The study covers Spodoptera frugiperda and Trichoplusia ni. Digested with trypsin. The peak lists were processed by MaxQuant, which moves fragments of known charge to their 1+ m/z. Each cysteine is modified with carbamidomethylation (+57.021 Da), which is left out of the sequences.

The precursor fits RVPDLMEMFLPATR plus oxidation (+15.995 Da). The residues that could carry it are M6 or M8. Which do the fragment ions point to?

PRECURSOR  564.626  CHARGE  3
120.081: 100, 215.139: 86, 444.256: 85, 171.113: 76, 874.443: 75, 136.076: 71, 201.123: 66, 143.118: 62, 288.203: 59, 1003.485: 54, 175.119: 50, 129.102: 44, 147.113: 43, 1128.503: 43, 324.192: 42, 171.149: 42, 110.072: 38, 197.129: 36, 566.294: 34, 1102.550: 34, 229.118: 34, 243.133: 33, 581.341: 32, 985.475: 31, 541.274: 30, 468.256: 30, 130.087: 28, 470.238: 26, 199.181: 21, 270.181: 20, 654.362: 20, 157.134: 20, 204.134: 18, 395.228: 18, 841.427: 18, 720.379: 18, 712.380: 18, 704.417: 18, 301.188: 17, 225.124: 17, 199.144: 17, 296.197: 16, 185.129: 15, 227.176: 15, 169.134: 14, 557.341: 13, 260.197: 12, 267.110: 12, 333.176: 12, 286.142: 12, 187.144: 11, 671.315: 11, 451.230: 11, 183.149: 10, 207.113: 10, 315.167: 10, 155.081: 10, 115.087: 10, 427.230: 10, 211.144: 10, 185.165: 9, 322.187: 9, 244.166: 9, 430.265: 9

b6 at 712.380 and b7 at 841.427: consistent with M8, not with M6. The modified residue is M8: RVPDLMEM[+15.9949]FLPATR.

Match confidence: 99%
Assigned peaks:
120.08	b2-NH3++
175.12	y1
427.23	y4-NH3
444.26	y4
451.23	b4-NH3
468.26	b4
557.34	y5
581.34	b5
712.38	b6
841.43	b7